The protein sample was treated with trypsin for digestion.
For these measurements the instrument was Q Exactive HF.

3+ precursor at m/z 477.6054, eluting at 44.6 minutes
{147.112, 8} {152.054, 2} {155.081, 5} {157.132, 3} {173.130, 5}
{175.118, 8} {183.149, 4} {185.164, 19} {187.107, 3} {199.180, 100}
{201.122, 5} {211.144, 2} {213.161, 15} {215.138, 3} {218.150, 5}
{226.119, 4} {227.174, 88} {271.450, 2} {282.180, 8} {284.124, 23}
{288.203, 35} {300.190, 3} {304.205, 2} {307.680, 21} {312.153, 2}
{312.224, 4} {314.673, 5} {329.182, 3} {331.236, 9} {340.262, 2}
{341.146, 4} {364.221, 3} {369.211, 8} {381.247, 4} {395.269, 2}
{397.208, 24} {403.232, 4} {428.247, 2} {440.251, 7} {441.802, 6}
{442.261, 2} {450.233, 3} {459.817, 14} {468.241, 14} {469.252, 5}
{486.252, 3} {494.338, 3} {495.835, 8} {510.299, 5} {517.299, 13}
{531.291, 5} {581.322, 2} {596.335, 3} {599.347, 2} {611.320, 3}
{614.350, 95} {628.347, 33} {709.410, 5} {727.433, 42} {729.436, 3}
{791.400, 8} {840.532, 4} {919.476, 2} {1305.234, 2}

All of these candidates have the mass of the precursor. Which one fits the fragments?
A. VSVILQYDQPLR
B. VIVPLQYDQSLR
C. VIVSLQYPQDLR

VIVSLQYPQDLR, option C. The number of matched b and y ions is 7 for A, 4 for B and 10 for C.

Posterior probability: 99%
Fragment ions: 175.118 (y1), 185.164 (a2), 213.161 (b2), 288.203 (y2), 312.224 (b3), 314.673 (y5(2+)), 381.247 (b4-H2O), 403.232 (y3), 494.338 (b5-H2O), 531.291 (y4), 611.320 (y5-NH3), 628.347 (y5), 791.400 (y6), 919.476 (y7)